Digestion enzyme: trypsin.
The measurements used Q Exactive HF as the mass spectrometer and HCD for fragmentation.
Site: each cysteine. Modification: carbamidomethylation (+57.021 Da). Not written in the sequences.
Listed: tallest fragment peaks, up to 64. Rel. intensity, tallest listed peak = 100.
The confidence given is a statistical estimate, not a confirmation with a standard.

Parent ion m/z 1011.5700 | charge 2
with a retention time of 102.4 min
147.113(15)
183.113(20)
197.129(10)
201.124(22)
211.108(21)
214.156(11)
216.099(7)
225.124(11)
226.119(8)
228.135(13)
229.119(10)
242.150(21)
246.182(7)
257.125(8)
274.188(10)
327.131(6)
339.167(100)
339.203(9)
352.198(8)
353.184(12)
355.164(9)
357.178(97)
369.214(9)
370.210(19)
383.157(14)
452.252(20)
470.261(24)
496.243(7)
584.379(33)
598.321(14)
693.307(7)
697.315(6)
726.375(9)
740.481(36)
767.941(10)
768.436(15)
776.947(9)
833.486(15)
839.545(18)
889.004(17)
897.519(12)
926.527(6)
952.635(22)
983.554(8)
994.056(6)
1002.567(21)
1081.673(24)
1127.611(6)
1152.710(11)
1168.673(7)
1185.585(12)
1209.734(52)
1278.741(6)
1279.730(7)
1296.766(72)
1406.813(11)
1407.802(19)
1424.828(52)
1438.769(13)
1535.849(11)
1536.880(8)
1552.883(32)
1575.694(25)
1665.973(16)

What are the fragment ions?
147.11 -> y1; 201.12 -> a2; 211.11 -> b2-H2O; 214.16 -> int(QL-CO); 216.10 -> int(QS); 226.12 -> int(PGA); 228.14 -> int(VQ); 229.12 -> b2; 242.15 -> int(QL); 246.18 -> y2; 257.13 -> int(QQ); 339.17 -> b3-H2O; 339.20 -> int(PGAL); 357.18 -> b3; 370.21 -> int(QLQ); 452.25 -> b4-H2O; 470.26 -> b4; 584.38 -> y6; 598.32 -> b5; 726.38 -> b6; 740.48 -> y7; 767.94 -> y15-H2O²⁺; 768.44 -> y15-NH3²⁺; 776.95 -> y15²⁺; 833.49 -> y16²⁺; 839.55 -> y8; 889.00 -> y17-NH3²⁺; 897.52 -> y17²⁺; 952.64 -> y9; 1002.57 -> prec-H2O²⁺; 1081.67 -> y10; 1152.71 -> y11; 1209.73 -> y12; 1279.73 -> y13-NH3; 1296.77 -> y13; 1406.81 -> y14-H2O; 1407.80 -> y14-NH3; 1424.83 -> y14; 1438.77 -> b13; 1535.85 -> y15-NH3; 1552.88 -> y15; 1665.97 -> y16

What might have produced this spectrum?
  EVQLQQSGAELVRPGALVK (high, 99%)

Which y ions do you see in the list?
y1, y2, y6, y7, y8, y9, y10, y11, y12, y13, y14, y15, y16 and y17.